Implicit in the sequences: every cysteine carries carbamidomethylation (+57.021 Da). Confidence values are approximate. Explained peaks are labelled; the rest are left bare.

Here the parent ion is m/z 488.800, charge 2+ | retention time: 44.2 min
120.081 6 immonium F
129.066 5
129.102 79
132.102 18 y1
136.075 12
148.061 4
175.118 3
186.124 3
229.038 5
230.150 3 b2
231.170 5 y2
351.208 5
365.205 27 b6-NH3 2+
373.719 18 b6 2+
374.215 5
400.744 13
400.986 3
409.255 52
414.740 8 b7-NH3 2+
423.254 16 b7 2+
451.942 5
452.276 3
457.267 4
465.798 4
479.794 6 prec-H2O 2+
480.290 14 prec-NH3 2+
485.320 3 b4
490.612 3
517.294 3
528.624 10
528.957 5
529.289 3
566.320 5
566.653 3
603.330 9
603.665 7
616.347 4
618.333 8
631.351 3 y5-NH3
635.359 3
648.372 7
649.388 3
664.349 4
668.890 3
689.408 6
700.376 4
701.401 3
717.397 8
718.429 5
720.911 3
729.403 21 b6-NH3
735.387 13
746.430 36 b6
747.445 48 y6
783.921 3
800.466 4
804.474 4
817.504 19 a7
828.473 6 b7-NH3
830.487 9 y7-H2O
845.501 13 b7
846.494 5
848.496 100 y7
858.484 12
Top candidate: KTVRFNVL
Conf.: 99%
Other possibilities: n/a
Modifications: none; Elemental formula: C45H77N13O11; Backbone bonds with an ion: 5 of 7; Precursor neutral mass: 975.585 Da

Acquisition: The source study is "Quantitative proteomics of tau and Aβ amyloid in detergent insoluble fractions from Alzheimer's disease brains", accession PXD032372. Taxon: Homo sapiens. Sarkosyl-insoluble pellets from frontal cortex of Alzheimer's disease brains were analysed by quantitative proteomics to measure amyloid-beta and tau peptides and their modifications. All runs are from AD brains; there is no control group. Sample conditions: material: frontal cortex; clinical group: Alzheimer's disease. Protein digestion was performed with Lys-N. Measured on Orbitrap Eclipse (HCD).